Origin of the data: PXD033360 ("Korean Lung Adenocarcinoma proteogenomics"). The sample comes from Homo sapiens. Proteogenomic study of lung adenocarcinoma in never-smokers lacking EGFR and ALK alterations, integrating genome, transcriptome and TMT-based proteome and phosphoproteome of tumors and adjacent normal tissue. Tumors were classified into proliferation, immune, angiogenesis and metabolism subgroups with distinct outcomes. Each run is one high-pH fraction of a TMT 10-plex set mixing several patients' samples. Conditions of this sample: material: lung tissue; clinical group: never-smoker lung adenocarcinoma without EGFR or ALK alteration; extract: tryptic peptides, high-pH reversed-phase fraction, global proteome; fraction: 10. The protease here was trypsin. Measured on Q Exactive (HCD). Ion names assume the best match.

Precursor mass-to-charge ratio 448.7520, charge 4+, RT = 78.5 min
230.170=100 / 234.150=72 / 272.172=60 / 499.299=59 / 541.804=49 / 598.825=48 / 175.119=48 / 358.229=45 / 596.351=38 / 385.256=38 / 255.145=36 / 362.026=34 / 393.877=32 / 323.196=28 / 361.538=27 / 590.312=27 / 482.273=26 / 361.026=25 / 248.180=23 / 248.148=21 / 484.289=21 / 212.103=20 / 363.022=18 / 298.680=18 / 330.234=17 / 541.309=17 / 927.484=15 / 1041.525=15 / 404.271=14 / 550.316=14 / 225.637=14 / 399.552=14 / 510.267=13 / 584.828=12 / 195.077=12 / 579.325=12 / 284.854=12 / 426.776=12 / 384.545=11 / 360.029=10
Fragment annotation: 175.119: y1 +R; 272.172: y2 +P; 385.256: y3 +L; 499.299: y4 +N; 596.351: y5 +P; 298.680: y5²⁺; 358.229: b1 +(+229.16)-Q; 248.148: b2²⁺ +H; 426.776: b3²⁺ +K(+229.16); 284.854: b3³⁺; 484.289: b4²⁺ +D; 323.196: b4³⁺; 541.804: b5²⁺ +D; 361.538: b5³⁺; 598.825: b6²⁺ +N; 399.552: b6³⁺; 255.145: y2-NH3; 482.273: y4-NH3; 579.325: y5-NH3; 590.312: b6-NH3²⁺; 330.234: a1; 212.103: NP internal; 230.170: whole tag
Proposed peptides:
#1 (+229.16)-QHK(+229.16)DDNPNLPR [0.99]
Molecular formula: C71[13C]8H128N22[15N]2O23
Mass error: -0.2 ppm
Species: Homo sapiens
Measured neutral mass: 1790.979 Da
Peptide ends: one end was not made by the enzyme
Stretches of unproven order: none